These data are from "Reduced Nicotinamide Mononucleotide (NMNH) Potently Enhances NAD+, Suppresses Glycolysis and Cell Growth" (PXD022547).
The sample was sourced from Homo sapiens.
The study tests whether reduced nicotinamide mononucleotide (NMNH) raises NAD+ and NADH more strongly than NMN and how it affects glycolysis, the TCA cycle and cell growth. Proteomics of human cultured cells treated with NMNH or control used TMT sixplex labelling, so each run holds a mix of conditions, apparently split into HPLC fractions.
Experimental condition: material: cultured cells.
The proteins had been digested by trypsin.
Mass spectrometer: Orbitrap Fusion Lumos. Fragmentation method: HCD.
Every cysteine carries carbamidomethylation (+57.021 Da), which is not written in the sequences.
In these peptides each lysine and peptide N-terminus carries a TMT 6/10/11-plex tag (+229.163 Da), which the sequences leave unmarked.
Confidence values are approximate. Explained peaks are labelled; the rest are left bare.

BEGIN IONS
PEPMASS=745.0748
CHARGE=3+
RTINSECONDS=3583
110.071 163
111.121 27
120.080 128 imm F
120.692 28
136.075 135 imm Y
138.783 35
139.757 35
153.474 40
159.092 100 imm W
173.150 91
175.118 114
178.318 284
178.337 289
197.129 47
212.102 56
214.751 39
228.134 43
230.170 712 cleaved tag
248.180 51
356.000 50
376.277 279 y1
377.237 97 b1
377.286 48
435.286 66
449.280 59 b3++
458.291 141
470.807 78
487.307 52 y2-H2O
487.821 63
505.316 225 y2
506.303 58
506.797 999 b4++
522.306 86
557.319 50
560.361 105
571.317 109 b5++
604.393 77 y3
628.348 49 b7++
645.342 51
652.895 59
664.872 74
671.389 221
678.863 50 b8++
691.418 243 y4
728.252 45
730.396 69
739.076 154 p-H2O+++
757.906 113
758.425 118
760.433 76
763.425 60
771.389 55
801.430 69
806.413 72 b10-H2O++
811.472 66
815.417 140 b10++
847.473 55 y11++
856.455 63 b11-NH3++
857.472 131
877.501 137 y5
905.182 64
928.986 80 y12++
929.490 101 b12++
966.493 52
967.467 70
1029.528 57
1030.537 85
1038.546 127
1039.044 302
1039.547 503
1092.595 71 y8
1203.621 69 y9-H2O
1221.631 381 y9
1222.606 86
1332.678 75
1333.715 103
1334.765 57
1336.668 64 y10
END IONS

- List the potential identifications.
  FYKN(+0.98)EGGTWSVEK
Match confidence: very high, 99%
Next best: none